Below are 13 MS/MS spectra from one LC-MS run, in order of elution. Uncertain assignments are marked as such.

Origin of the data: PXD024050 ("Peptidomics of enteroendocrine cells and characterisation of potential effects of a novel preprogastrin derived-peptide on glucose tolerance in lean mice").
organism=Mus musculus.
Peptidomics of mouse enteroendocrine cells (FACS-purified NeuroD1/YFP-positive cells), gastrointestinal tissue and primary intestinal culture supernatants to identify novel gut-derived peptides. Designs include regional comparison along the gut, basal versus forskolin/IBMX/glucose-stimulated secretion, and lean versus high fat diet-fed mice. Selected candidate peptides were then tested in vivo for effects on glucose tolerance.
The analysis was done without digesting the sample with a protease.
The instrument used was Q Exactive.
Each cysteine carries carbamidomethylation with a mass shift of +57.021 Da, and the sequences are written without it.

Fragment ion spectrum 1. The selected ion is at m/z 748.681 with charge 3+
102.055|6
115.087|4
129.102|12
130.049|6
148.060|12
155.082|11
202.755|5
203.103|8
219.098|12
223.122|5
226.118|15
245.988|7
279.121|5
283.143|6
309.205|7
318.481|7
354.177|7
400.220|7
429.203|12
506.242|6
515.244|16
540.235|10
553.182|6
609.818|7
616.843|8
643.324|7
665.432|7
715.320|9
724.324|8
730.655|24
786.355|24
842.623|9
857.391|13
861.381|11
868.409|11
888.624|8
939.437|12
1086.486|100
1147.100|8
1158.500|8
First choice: AAEKDEAAAATEPGAGAADKEAAE
P(correct): 90%
Formula: C91H146N26O40 | Organism: Mus musculus | Neutral mass: 2243.021 Da
Fragment matches:
102.055|6 (immonium E)
115.087|4 (a2)
129.102|12 (unknown)
130.049|6 (y1-18)
148.060|12 (y1)
155.082|11 (int. PG)
202.755|5 (unknown)
203.103|8 (unknown)
219.098|12 (y2)
223.122|5 (unknown)
226.118|15 (int. PGA)
245.988|7 (unknown)
279.121|5 (unknown)
283.143|6 (unknown)
309.205|7 (unknown)
318.481|7 (unknown)
354.177|7 (int. PGAGA)
400.220|7 (b4)
429.203|12 (b9(2+))
506.242|6 (b11-18(2+))
515.244|16 (b5)
540.235|10 (unknown)
553.182|6 (unknown)
609.818|7 (unknown)
616.843|8 (unknown)
643.324|7 (unknown)
665.432|7 (unknown)
715.320|9 (b7)
724.324|8 (unknown)
730.655|24 (unknown)
786.355|24 (b8)
842.623|9 (unknown)
857.391|13 (b9)
861.381|11 (y9)
868.409|11 (unknown)
888.624|8 (unknown)
939.437|12 (unknown)
1086.486|100 (y12)
1147.100|8 (unknown)
1158.500|8 (b12)

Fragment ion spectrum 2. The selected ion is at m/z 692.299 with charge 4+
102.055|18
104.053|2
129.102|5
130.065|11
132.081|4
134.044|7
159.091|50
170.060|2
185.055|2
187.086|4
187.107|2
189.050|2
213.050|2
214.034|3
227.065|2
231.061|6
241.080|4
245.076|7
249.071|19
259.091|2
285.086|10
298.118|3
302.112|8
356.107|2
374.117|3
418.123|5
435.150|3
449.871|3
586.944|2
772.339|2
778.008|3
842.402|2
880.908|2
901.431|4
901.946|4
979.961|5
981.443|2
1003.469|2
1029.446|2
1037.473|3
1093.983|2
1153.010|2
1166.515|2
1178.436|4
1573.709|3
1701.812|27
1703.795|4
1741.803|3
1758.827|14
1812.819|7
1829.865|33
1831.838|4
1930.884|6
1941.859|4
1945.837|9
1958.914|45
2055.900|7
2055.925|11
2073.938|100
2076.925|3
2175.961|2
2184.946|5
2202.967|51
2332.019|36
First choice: KSSERNTAEIREQGDGAEDEEWDD
P(correct): 90%
Formula: C110H168N34O50 | Organism: Mus musculus | Neutral mass: 2765.167 Da
Fragment matches:
102.055|18 (immonium E)
104.053|2 (unknown)
129.102|5 (unknown)
130.065|11 (unknown)
132.081|4 (unknown)
134.044|7 (y1)
159.091|50 (immonium W)
170.060|2 (unknown)
185.055|2 (unknown)
187.086|4 (unknown)
187.107|2 (unknown)
189.050|2 (unknown)
213.050|2 (unknown)
214.034|3 (unknown)
227.065|2 (int. ED-18)
231.061|6 (y2-18)
241.080|4 (int. EE-18)
245.076|7 (int. ED)
249.071|19 (y2)
259.091|2 (int. EE)
285.086|10 (unknown)
298.118|3 (unknown)
302.112|8 (int. WD)
356.107|2 (int. EDE-18)
374.117|3 (int. EDE)
418.123|5 (unknown)
435.150|3 (y3)
449.871|3 (unknown)
586.944|2 (b16(3+))
772.339|2 (unknown)
778.008|3 (b21(3+))
842.402|2 (b15-18(2+))
880.908|2 (unknown)
901.431|4 (unknown)
901.946|4 (unknown)
979.961|5 (b18(2+))
981.443|2 (unknown)
1003.469|2 (b9)
1029.446|2 (unknown)
1037.473|3 (b19(2+))
1093.983|2 (unknown)
1153.010|2 (unknown)
1166.515|2 (b21(2+))
1178.436|4 (unknown)
1573.709|3 (unknown)
1701.812|27 (b15)
1703.795|4 (unknown)
1741.803|3 (b16-17)
1758.827|14 (b16)
1812.819|7 (unknown)
1829.865|33 (b17)
1831.838|4 (unknown)
1930.884|6 (unknown)
1941.859|4 (unknown)
1945.837|9 (unknown)
1958.914|45 (b18)
2055.900|7 (unknown)
2055.925|11 (b19-18)
2073.938|100 (b19)
2076.925|3 (unknown)
2175.961|2 (unknown)
2184.946|5 (unknown)
2202.967|51 (b20)
2332.019|36 (b21)

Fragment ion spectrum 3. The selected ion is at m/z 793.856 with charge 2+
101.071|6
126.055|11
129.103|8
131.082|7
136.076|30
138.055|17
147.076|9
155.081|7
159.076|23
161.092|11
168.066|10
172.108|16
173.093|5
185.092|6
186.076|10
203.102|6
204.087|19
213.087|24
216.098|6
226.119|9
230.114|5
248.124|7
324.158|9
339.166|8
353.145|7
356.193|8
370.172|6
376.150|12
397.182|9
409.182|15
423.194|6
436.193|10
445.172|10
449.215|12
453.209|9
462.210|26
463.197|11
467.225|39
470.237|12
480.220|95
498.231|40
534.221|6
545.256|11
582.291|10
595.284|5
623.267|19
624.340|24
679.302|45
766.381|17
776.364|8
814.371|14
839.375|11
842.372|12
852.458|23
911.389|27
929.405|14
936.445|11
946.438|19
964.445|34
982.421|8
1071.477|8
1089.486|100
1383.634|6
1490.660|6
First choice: TGGGPGAPPGSQPDYSAA
P(correct): 90%
Formula: C67H99N19O26 | Organism: Mus musculus | Neutral mass: 1585.697 Da
Fragment matches:
101.071|6 (immonium Q)
126.055|11 (unknown)
129.103|8 (unknown)
131.082|7 (a2)
136.076|30 (immonium Y)
138.055|17 (unknown)
147.076|9 (unknown)
155.081|7 (int. GP)
159.076|23 (b2)
161.092|11 (y2)
168.066|10 (unknown)
172.108|16 (unknown)
173.093|5 (unknown)
185.092|6 (int. PD-28)
186.076|10 (unknown)
203.102|6 (unknown)
204.087|19 (unknown)
213.087|24 (int. PD)
216.098|6 (b3)
226.119|9 (int. QP)
230.114|5 (y3-18)
248.124|7 (y3)
324.158|9 (unknown)
339.166|8 (int. PPGS)
353.145|7 (unknown)
356.193|8 (unknown)
370.172|6 (b5)
376.150|12 (int. PDY)
397.182|9 (unknown)
409.182|15 (b6-18)
423.194|6 (unknown)
436.193|10 (unknown)
445.172|10 (unknown)
449.215|12 (unknown)
453.209|9 (unknown)
462.210|26 (unknown)
463.197|11 (unknown)
467.225|39 (int. PPGSQ)
470.237|12 (a7)
480.220|95 (b7-18)
498.231|40 (b7)
534.221|6 (int. PDYSA)
545.256|11 (unknown)
582.291|10 (unknown)
595.284|5 (b8)
623.267|19 (y6)
624.340|24 (unknown)
679.302|45 (unknown)
766.381|17 (unknown)
776.364|8 (unknown)
814.371|14 (unknown)
839.375|11 (unknown)
842.372|12 (unknown)
852.458|23 (unknown)
911.389|27 (unknown)
929.405|14 (unknown)
936.445|11 (unknown)
946.438|19 (b12-18)
964.445|34 (b12)
982.421|8 (unknown)
1071.477|8 (y11-18)
1089.486|100 (y11)
1383.634|6 (unknown)
1490.660|6 (unknown)

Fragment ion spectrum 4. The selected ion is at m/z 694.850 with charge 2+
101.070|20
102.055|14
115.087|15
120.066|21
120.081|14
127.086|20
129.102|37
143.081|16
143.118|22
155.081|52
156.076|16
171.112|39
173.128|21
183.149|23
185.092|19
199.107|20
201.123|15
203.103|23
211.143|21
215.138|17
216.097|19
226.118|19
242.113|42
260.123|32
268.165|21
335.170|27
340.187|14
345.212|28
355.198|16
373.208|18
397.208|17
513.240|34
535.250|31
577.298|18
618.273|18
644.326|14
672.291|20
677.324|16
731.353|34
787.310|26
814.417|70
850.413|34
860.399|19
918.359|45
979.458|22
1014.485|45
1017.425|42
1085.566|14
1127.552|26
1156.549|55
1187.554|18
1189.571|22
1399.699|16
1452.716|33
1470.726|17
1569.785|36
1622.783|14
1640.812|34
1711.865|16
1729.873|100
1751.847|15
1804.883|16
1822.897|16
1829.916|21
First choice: AAGPLESSGKEEIT
P(correct): 90%
Formula: C58H97N15O24 | Organism: Mus musculus | Neutral mass: 1387.685 Da
Fragment matches:
101.070|20 (unknown)
102.055|14 (y1-18)
115.087|15 (a2)
120.066|21 (y1)
120.081|14 (unknown)
127.086|20 (unknown)
129.102|37 (unknown)
143.081|16 (b2)
143.118|22 (unknown)
155.081|52 (unknown)
156.076|16 (unknown)
171.112|39 (unknown)
173.128|21 (unknown)
183.149|23 (unknown)
185.092|19 (unknown)
199.107|20 (unknown)
201.123|15 (unknown)
203.103|23 (unknown)
211.143|21 (unknown)
215.138|17 (y2-18)
216.097|19 (unknown)
226.118|19 (unknown)
242.113|42 (unknown)
260.123|32 (unknown)
268.165|21 (unknown)
335.170|27 (unknown)
340.187|14 (unknown)
345.212|28 (unknown)
355.198|16 (unknown)
373.208|18 (unknown)
397.208|17 (unknown)
513.240|34 (unknown)
535.250|31 (unknown)
577.298|18 (unknown)
618.273|18 (unknown)
644.326|14 (unknown)
672.291|20 (unknown)
677.324|16 (unknown)
731.353|34 (unknown)
787.310|26 (unknown)
814.417|70 (unknown)
850.413|34 (y8)
860.399|19 (unknown)
918.359|45 (unknown)
979.458|22 (y9)
1014.485|45 (unknown)
1017.425|42 (unknown)
1085.566|14 (unknown)
1127.552|26 (unknown)
1156.549|55 (b12)
1187.554|18 (unknown)
1189.571|22 (unknown)
1399.699|16 (unknown)
1452.716|33 (unknown)
1470.726|17 (unknown)
1569.785|36 (unknown)
1622.783|14 (unknown)
1640.812|34 (unknown)
1711.865|16 (unknown)
1729.873|100 (unknown)
1751.847|15 (unknown)
1804.883|16 (unknown)
1822.897|16 (unknown)
1829.916|21 (unknown)
Looks chimeric with: TTGIVMDSGDGVTH, 2+, precursor 695.32. Ions: y1 156.076, b2 203.103, b3 260.123, b4 373.208, y7 672.291, y9 918.359, y10 1017.425

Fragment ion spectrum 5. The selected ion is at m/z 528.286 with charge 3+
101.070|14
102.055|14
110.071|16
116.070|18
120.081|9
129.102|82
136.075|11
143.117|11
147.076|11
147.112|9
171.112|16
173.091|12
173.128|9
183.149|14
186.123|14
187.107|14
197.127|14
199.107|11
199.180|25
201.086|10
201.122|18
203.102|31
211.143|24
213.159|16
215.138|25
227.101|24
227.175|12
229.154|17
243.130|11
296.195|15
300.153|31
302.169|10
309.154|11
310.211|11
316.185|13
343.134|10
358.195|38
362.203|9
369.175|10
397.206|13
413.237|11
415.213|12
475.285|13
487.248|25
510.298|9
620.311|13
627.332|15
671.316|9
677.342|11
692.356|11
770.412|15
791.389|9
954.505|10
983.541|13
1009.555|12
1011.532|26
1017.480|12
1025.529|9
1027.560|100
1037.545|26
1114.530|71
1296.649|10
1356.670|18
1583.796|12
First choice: ILKNPPENSDIGTGK
P(correct): 99%
Formula: C68H115N19O24 | Organism: Mus musculus | Neutral mass: 1581.836 Da
Fragment matches:
101.070|14 (unknown)
102.055|14 (immonium E)
110.071|16 (unknown)
116.070|18 (unknown)
120.081|9 (unknown)
129.102|82 (y1-18)
136.075|11 (unknown)
143.117|11 (unknown)
147.076|11 (unknown)
147.112|9 (y1)
171.112|16 (unknown)
173.091|12 (y4-17(2+))
173.128|9 (unknown)
183.149|14 (unknown)
186.123|14 (y2-18)
187.107|14 (y2-17)
197.127|14 (unknown)
199.107|11 (unknown)
199.180|25 (a2)
201.086|10 (unknown)
201.122|18 (unknown)
203.102|31 (unknown)
211.143|24 (unknown)
213.159|16 (unknown)
215.138|25 (unknown)
227.101|24 (unknown)
227.175|12 (b2)
229.154|17 (unknown)
243.130|11 (unknown)
296.195|15 (unknown)
300.153|31 (unknown)
302.169|10 (unknown)
309.154|11 (unknown)
310.211|11 (unknown)
316.185|13 (unknown)
343.134|10 (unknown)
358.195|38 (unknown)
362.203|9 (y4)
369.175|10 (unknown)
397.206|13 (unknown)
413.237|11 (unknown)
415.213|12 (unknown)
475.285|13 (y5)
487.248|25 (unknown)
510.298|9 (unknown)
620.311|13 (unknown)
627.332|15 (unknown)
671.316|9 (unknown)
677.342|11 (y7)
692.356|11 (unknown)
770.412|15 (unknown)
791.389|9 (y8)
954.505|10 (unknown)
983.541|13 (unknown)
1009.555|12 (unknown)
1011.532|26 (unknown)
1017.480|12 (y10)
1025.529|9 (unknown)
1027.560|100 (unknown)
1037.545|26 (unknown)
1114.530|71 (y11)
1296.649|10 (unknown)
1356.670|18 (y13)
1583.796|12 (unknown)

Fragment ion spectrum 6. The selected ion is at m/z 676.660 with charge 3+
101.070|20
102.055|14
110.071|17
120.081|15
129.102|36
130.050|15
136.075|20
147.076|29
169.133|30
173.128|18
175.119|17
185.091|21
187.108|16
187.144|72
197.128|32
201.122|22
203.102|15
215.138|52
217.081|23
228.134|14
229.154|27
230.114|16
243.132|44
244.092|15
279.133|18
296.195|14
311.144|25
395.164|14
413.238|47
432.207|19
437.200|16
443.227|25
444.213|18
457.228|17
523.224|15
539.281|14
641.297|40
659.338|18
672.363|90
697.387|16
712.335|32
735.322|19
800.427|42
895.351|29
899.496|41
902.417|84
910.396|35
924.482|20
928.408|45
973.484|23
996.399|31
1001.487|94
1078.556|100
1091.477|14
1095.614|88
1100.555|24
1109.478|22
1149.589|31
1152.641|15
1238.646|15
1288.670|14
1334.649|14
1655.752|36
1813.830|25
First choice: TIETRDGEVVSEATQQQH
P(correct): 90%
Formula: C82H134N26O34 | Organism: Mus musculus | Neutral mass: 2026.958 Da
Fragment matches:
101.070|20 (immonium Q)
102.055|14 (immonium E)
110.071|17 (immonium H)
120.081|15 (unknown)
129.102|36 (unknown)
130.050|15 (unknown)
136.075|20 (unknown)
147.076|29 (unknown)
169.133|30 (unknown)
173.128|18 (unknown)
175.119|17 (unknown)
185.091|21 (unknown)
187.108|16 (unknown)
187.144|72 (a2)
197.128|32 (b2-18)
201.122|22 (unknown)
203.102|15 (unknown)
215.138|52 (b2)
217.081|23 (unknown)
228.134|14 (unknown)
229.154|27 (unknown)
230.114|16 (unknown)
243.132|44 (unknown)
244.092|15 (unknown)
279.133|18 (unknown)
296.195|14 (unknown)
311.144|25 (unknown)
395.164|14 (y3-17)
413.238|47 (unknown)
432.207|19 (unknown)
437.200|16 (unknown)
443.227|25 (unknown)
444.213|18 (unknown)
457.228|17 (unknown)
523.224|15 (y4-17)
539.281|14 (unknown)
641.297|40 (y5)
659.338|18 (unknown)
672.363|90 (unknown)
697.387|16 (unknown)
712.335|32 (y6)
735.322|19 (unknown)
800.427|42 (unknown)
895.351|29 (unknown)
899.496|41 (unknown)
902.417|84 (b8)
910.396|35 (y8-18)
924.482|20 (unknown)
928.408|45 (y8)
973.484|23 (unknown)
996.399|31 (unknown)
1001.487|94 (b9)
1078.556|100 (unknown)
1091.477|14 (unknown)
1095.614|88 (unknown)
1100.555|24 (b10)
1109.478|22 (unknown)
1149.589|31 (unknown)
1152.641|15 (unknown)
1238.646|15 (unknown)
1288.670|14 (unknown)
1334.649|14 (unknown)
1655.752|36 (unknown)
1813.830|25 (y16)

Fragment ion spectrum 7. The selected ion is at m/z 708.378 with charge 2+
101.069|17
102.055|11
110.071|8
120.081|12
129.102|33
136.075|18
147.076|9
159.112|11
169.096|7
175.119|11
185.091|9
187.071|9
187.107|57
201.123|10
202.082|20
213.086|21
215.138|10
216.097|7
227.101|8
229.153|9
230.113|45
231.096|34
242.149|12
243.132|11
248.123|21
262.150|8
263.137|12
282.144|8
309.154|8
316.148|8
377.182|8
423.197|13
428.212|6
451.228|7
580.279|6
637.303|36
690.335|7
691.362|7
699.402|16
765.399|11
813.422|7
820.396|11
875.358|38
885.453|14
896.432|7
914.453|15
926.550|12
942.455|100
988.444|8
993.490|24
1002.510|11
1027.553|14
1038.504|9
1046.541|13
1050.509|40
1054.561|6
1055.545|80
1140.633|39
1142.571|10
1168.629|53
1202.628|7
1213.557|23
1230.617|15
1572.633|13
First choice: AVREVSGNELIQT
P(correct): 90%
Formula: C59H102N18O22 | Organism: Mus musculus | Neutral mass: 1414.741 Da
Fragment matches:
101.069|17 (immonium Q)
102.055|11 (y1-18)
110.071|8 (unknown)
120.081|12 (unknown)
129.102|33 (unknown)
136.075|18 (unknown)
147.076|9 (unknown)
159.112|11 (unknown)
169.096|7 (unknown)
175.119|11 (unknown)
185.091|9 (unknown)
187.071|9 (unknown)
187.107|57 (unknown)
201.123|10 (unknown)
202.082|20 (unknown)
213.086|21 (unknown)
215.138|10 (unknown)
216.097|7 (unknown)
227.101|8 (unknown)
229.153|9 (unknown)
230.113|45 (y2-18)
231.096|34 (y2-17)
242.149|12 (unknown)
243.132|11 (unknown)
248.123|21 (y2)
262.150|8 (unknown)
263.137|12 (unknown)
282.144|8 (unknown)
309.154|8 (unknown)
316.148|8 (unknown)
377.182|8 (unknown)
423.197|13 (unknown)
428.212|6 (unknown)
451.228|7 (unknown)
580.279|6 (unknown)
637.303|36 (unknown)
690.335|7 (unknown)
691.362|7 (unknown)
699.402|16 (unknown)
765.399|11 (unknown)
813.422|7 (b8)
820.396|11 (unknown)
875.358|38 (unknown)
885.453|14 (unknown)
896.432|7 (unknown)
914.453|15 (unknown)
926.550|12 (unknown)
942.455|100 (b9)
988.444|8 (unknown)
993.490|24 (unknown)
1002.510|11 (unknown)
1027.553|14 (a10)
1038.504|9 (unknown)
1046.541|13 (unknown)
1050.509|40 (unknown)
1054.561|6 (unknown)
1055.545|80 (b10)
1140.633|39 (a11)
1142.571|10 (unknown)
1168.629|53 (b11)
1202.628|7 (unknown)
1213.557|23 (unknown)
1230.617|15 (unknown)
1572.633|13 (unknown)
Looks chimeric with: SVEVDSTPGVDLAK, 2+, precursor 708.86. Ions: b2 187.107, b3 316.148, y7 699.402, y10 1002.510, y12 1230.617

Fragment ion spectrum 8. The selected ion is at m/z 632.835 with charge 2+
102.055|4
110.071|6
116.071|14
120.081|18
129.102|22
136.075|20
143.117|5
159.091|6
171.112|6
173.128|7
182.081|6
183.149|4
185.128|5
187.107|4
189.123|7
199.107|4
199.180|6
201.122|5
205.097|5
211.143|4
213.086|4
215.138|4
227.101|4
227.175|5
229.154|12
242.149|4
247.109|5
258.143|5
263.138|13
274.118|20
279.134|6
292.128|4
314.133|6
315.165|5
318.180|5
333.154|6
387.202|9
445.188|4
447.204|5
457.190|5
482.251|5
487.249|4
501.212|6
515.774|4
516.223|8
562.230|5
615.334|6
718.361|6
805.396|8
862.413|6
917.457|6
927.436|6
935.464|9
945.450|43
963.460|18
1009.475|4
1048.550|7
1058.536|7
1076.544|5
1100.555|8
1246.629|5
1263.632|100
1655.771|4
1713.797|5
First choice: GGVRGGSFSGTLAV
P(correct): 90%
Formula: C54H89N17O18 | Organism: Mus musculus | Neutral mass: 1263.655 Da
Fragment matches:
102.055|4 (unknown)
110.071|6 (unknown)
116.071|14 (unknown)
120.081|18 (immonium F)
129.102|22 (unknown)
136.075|20 (unknown)
143.117|5 (unknown)
159.091|6 (unknown)
171.112|6 (y2-18)
173.128|7 (unknown)
182.081|6 (unknown)
183.149|4 (unknown)
185.128|5 (unknown)
187.107|4 (unknown)
189.123|7 (y2)
199.107|4 (unknown)
199.180|6 (unknown)
201.122|5 (unknown)
205.097|5 (unknown)
211.143|4 (unknown)
213.086|4 (unknown)
215.138|4 (unknown)
227.101|4 (unknown)
227.175|5 (unknown)
229.154|12 (unknown)
242.149|4 (unknown)
247.109|5 (unknown)
258.143|5 (unknown)
263.138|13 (unknown)
274.118|20 (int. GSF-18)
279.134|6 (unknown)
292.128|4 (int. GSF)
314.133|6 (unknown)
315.165|5 (unknown)
318.180|5 (unknown)
333.154|6 (unknown)
387.202|9 (unknown)
445.188|4 (unknown)
447.204|5 (unknown)
457.190|5 (unknown)
482.251|5 (unknown)
487.249|4 (unknown)
501.212|6 (unknown)
515.774|4 (unknown)
516.223|8 (unknown)
562.230|5 (unknown)
615.334|6 (unknown)
718.361|6 (b8)
805.396|8 (b9)
862.413|6 (b10)
917.457|6 (unknown)
927.436|6 (unknown)
935.464|9 (a11)
945.450|43 (b11-18)
963.460|18 (b11)
1009.475|4 (unknown)
1048.550|7 (a12)
1058.536|7 (b12-18)
1076.544|5 (b12)
1100.555|8 (unknown)
1246.629|5 (unknown)
1263.632|100 (unknown)
1655.771|4 (unknown)
1713.797|5 (unknown)

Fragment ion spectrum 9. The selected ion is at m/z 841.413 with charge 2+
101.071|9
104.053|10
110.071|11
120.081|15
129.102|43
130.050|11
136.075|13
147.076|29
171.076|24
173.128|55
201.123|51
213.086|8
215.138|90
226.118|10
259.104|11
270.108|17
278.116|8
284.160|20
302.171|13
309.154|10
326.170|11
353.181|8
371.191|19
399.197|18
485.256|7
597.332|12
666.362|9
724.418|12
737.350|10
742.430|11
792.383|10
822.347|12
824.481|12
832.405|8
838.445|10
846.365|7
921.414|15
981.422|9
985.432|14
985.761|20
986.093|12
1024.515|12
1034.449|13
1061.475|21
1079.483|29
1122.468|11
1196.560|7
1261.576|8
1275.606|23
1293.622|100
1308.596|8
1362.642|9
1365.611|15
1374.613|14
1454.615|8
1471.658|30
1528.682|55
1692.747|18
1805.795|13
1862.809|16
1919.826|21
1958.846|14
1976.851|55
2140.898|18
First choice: SITSPGDWTAGHVGTPV
P(correct): 99%
Formula: C74H112N20O25 | Organism: Mus musculus | Neutral mass: 1680.811 Da
Fragment matches:
101.071|9 (unknown)
104.053|10 (unknown)
110.071|11 (immonium H)
120.081|15 (unknown)
129.102|43 (unknown)
130.050|11 (unknown)
136.075|13 (unknown)
147.076|29 (unknown)
171.076|24 (unknown)
173.128|55 (a2)
201.123|51 (b2)
213.086|8 (unknown)
215.138|90 (y2)
226.118|10 (unknown)
259.104|11 (unknown)
270.108|17 (int. PGD)
278.116|8 (unknown)
284.160|20 (b3-18)
302.171|13 (b3)
309.154|10 (unknown)
326.170|11 (unknown)
353.181|8 (unknown)
371.191|19 (b4-18)
399.197|18 (unknown)
485.256|7 (unknown)
597.332|12 (unknown)
666.362|9 (y7)
724.418|12 (unknown)
737.350|10 (unknown)
742.430|11 (unknown)
792.383|10 (unknown)
822.347|12 (unknown)
824.481|12 (unknown)
832.405|8 (precursor-18(2+))
838.445|10 (y9)
846.365|7 (unknown)
921.414|15 (unknown)
981.422|9 (unknown)
985.432|14 (unknown)
985.761|20 (unknown)
986.093|12 (unknown)
1024.515|12 (y10)
1034.449|13 (unknown)
1061.475|21 (unknown)
1079.483|29 (unknown)
1122.468|11 (unknown)
1196.560|7 (y12)
1261.576|8 (unknown)
1275.606|23 (y13-18)
1293.622|100 (y13)
1308.596|8 (unknown)
1362.642|9 (y14-18)
1365.611|15 (unknown)
1374.613|14 (unknown)
1454.615|8 (unknown)
1471.658|30 (unknown)
1528.682|55 (unknown)
1692.747|18 (unknown)
1805.795|13 (unknown)
1862.809|16 (unknown)
1919.826|21 (unknown)
1958.846|14 (unknown)
1976.851|55 (unknown)
2140.898|18 (unknown)

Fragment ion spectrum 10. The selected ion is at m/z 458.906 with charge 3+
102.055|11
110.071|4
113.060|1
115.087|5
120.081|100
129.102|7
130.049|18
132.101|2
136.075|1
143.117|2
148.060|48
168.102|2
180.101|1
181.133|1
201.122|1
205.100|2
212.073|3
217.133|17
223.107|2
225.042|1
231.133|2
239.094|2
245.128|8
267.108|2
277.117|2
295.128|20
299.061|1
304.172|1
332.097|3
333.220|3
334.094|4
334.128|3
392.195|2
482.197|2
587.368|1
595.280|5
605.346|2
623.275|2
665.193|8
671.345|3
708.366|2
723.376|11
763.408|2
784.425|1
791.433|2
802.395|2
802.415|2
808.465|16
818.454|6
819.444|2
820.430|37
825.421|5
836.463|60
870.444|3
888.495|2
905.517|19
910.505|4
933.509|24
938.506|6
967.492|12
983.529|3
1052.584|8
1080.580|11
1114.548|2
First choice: KIHESAGLPFFE
P(correct): 90%
Formula: C65H95N15O18 | Neutral mass: 1373.696 Da
Fragment matches:
102.055|11 (immonium E)
110.071|4 (immonium H)
113.060|1 (unknown)
115.087|5 (unknown)
120.081|100 (immonium F)
129.102|7 (unknown)
130.049|18 (y1-18)
132.101|2 (unknown)
136.075|1 (unknown)
143.117|2 (unknown)
148.060|48 (y1)
168.102|2 (unknown)
180.101|1 (unknown)
181.133|1 (unknown)
201.122|1 (unknown)
205.100|2 (unknown)
212.073|3 (unknown)
217.133|17 (int. PF-28)
223.107|2 (unknown)
225.042|1 (unknown)
231.133|2 (unknown)
239.094|2 (unknown)
245.128|8 (int. PF)
267.108|2 (int. HE)
277.117|2 (y2-18)
295.128|20 (y2)
299.061|1 (unknown)
304.172|1 (unknown)
332.097|3 (unknown)
333.220|3 (unknown)
334.094|4 (unknown)
334.128|3 (unknown)
392.195|2 (int. PFF)
482.197|2 (unknown)
587.368|1 (unknown)
595.280|5 (unknown)
605.346|2 (unknown)
623.275|2 (unknown)
665.193|8 (unknown)
671.345|3 (unknown)
708.366|2 (unknown)
723.376|11 (b7)
763.408|2 (unknown)
784.425|1 (unknown)
791.433|2 (unknown)
802.395|2 (unknown)
802.415|2 (unknown)
808.465|16 (a8)
818.454|6 (b8-18)
819.444|2 (unknown)
820.430|37 (unknown)
825.421|5 (unknown)
836.463|60 (b8)
870.444|3 (unknown)
888.495|2 (unknown)
905.517|19 (a9)
910.505|4 (unknown)
933.509|24 (b9)
938.506|6 (unknown)
967.492|12 (unknown)
983.529|3 (unknown)
1052.584|8 (a10)
1080.580|11 (b10)
1114.548|2 (unknown)

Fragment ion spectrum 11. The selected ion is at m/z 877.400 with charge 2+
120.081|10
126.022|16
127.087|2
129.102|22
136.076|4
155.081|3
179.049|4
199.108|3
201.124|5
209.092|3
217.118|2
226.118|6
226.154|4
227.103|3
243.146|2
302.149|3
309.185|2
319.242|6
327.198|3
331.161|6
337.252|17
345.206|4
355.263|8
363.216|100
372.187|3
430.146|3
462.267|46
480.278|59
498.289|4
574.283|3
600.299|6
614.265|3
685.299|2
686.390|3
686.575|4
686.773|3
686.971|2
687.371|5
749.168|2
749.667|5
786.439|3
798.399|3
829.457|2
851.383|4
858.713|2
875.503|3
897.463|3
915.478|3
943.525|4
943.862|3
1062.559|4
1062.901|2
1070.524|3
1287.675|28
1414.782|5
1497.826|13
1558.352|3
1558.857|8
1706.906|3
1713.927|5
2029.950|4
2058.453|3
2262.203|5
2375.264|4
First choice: unassigned
Neutral mass: 1752.785 Da

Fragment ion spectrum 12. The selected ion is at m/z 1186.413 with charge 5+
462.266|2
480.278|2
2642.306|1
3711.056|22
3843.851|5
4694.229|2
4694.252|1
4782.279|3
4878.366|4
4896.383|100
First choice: no peptide assigned
Neutral mass: 5927.029 Da

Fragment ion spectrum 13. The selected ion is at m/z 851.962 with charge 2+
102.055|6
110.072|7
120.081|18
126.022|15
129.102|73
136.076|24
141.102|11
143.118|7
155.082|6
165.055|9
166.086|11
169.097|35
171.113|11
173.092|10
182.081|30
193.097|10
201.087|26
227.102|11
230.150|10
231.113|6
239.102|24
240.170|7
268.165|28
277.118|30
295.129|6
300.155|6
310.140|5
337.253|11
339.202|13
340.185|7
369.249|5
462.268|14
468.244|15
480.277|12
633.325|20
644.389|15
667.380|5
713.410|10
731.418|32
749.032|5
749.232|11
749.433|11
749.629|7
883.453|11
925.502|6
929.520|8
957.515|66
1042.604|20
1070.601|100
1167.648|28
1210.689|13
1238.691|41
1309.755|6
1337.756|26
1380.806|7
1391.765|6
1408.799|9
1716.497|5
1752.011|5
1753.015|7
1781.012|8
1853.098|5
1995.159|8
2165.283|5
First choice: RLNFLSPELPAVAEF
P(correct): 99%
Formula: C80H123N19O22 | Organism: Mus musculus | Neutral mass: 1701.909 Da
Fragment matches:
102.055|6 (immonium E)
110.072|7 (unknown)
120.081|18 (immonium F)
126.022|15 (unknown)
129.102|73 (unknown)
136.076|24 (unknown)
141.102|11 (int. PA-28)
143.118|7 (int. AV-28)
155.082|6 (unknown)
165.055|9 (unknown)
166.086|11 (y1)
169.097|35 (int. PA)
171.113|11 (int. AV)
173.092|10 (int. AE-28)
182.081|30 (unknown)
193.097|10 (unknown)
201.087|26 (int. AE)
227.102|11 (int. PE)
230.150|10 (unknown)
231.113|6 (unknown)
239.102|24 (unknown)
240.170|7 (unknown)
268.165|28 (int. PAV)
277.118|30 (y2-18)
295.129|6 (y2)
300.155|6 (int. VAE)
310.140|5 (unknown)
337.253|11 (unknown)
339.202|13 (int. PAVA)
340.185|7 (int. PEL)
369.249|5 (unknown)
462.268|14 (unknown)
468.244|15 (int. PAVAE)
480.277|12 (unknown)
633.325|20 (y6)
644.389|15 (b5)
667.380|5 (unknown)
713.410|10 (b6-18)
731.418|32 (b6)
749.032|5 (unknown)
749.232|11 (unknown)
749.433|11 (unknown)
749.629|7 (unknown)
883.453|11 (unknown)
925.502|6 (unknown)
929.520|8 (a8)
957.515|66 (b8)
1042.604|20 (a9)
1070.601|100 (b9)
1167.648|28 (b10)
1210.689|13 (a11)
1238.691|41 (b11)
1309.755|6 (a12)
1337.756|26 (b12)
1380.806|7 (a13)
1391.765|6 (b13-17)
1408.799|9 (b13)
1716.497|5 (unknown)
1752.011|5 (unknown)
1753.015|7 (unknown)
1781.012|8 (unknown)
1853.098|5 (unknown)
1995.159|8 (unknown)
2165.283|5 (unknown)